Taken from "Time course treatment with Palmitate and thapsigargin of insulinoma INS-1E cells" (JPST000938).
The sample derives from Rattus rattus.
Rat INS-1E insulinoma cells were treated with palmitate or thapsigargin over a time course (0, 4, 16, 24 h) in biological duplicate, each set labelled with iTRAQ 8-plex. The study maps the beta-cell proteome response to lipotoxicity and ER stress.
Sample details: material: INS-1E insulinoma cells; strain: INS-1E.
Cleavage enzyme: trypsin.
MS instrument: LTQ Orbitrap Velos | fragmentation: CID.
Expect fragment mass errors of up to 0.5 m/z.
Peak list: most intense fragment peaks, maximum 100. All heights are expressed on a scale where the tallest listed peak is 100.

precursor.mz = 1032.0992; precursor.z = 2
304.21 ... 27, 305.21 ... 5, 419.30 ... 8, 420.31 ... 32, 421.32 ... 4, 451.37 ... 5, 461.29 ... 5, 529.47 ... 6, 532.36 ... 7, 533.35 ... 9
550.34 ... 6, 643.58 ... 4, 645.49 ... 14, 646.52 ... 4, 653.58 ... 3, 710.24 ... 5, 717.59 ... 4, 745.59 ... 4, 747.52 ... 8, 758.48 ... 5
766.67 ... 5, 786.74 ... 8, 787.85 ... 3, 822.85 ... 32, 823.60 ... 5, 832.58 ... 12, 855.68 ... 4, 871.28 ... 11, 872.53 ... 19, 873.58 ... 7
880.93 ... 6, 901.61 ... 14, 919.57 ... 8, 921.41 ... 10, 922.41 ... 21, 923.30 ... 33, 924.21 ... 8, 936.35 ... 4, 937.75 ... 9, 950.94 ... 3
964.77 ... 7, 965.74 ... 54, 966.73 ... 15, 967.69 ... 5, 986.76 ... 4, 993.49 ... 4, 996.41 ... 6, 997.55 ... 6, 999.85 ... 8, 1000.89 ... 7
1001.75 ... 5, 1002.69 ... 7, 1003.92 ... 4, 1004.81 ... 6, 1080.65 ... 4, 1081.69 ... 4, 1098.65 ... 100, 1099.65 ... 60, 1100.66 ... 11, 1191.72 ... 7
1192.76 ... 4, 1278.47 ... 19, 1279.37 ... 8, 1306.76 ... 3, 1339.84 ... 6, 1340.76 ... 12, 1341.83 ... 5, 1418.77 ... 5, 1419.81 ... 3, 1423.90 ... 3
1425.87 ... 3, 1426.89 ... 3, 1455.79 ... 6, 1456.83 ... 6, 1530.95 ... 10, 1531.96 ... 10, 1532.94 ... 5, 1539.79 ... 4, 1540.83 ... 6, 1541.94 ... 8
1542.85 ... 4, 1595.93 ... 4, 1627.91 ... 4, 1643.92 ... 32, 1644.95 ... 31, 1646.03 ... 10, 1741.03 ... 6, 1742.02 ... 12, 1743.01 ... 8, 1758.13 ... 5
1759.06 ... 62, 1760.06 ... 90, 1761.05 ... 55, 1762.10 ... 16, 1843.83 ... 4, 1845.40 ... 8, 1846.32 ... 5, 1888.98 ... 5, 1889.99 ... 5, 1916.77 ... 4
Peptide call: [+304.2054]-DLK[+304.2054]PENLLLDER
Est. probability: 50%
Other possibilities: [+304.2054]-DIK[+304.2054]PENLLLDER (confidence 50%)
I/L variants: identical fragment masses.
Labelled peaks, assuming the first: y9 (1098.65), b10 (1760.06), y9 iso1 (1099.65), b10 iso1 (1761.05), b3 (965.74), b1 (420.31), y11 (1643.92), y11 2+ (822.85), y11 iso1 (1644.95), y2 (304.21), y7 (872.53), b3 iso1 (966.73), y5 (645.49), b10-H2O (1742.02), y10 (1530.95), b2 (533.35), a3 (937.75), b10-H2O iso1 (1743.01), y3 (419.30), b5 (1191.72), y7 iso1 (873.58), y4 (532.36), b7 (1418.77), y6 (758.48), y5 iso1 (646.52), y9-H2O (1080.65), b5 iso1 (1192.76), b1 iso1 (421.32), b7 iso1 (1419.81)